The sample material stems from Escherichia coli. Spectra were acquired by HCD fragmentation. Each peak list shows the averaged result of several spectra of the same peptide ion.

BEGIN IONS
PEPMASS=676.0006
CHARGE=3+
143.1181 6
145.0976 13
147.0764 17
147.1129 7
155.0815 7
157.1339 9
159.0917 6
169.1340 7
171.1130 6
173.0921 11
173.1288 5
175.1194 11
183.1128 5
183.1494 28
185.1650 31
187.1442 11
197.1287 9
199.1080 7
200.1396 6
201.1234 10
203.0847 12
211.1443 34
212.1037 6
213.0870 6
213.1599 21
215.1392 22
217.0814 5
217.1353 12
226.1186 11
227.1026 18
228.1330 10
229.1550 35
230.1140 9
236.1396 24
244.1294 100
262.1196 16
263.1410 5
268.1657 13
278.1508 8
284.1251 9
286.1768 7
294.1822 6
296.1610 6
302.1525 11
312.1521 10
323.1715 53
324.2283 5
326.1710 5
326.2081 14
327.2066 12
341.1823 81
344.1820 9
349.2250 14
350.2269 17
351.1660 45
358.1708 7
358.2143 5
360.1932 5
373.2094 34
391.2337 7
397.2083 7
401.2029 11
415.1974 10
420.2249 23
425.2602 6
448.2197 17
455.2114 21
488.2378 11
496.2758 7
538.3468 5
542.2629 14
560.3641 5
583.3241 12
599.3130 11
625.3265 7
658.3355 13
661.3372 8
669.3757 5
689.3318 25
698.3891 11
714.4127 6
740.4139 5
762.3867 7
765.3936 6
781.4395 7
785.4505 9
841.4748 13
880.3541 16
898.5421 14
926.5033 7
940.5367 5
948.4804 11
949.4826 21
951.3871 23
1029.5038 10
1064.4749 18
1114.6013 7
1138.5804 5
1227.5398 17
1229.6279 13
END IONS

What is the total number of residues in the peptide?
The peptide has 18 residues.

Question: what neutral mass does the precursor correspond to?
2024.980 Da, which is the difference m/z − 1.00728 multiplied by 3.

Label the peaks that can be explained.
y1 147.1129
y3 373.2094
y4 488.2378
y6 658.3355
y7 880.3541
y8 951.3871
y9 1064.4749
y10 1227.5398
b2 173.0921
b3 286.1768
b4 401.2029
b2-H2O 155.0815
b3-H2O 268.1657
b8-H2O 781.4395
a2 145.0976

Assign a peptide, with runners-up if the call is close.
ATLDTLALYLAC(cys)GIDPEK (near certain, 99%)

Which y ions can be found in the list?
y1, y3, y4, y6, y7, y8, y9 and y10.

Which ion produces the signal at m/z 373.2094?
Peak at m/z 373.2094, assigned y3: the last 3 residues (PEK), charge 1+.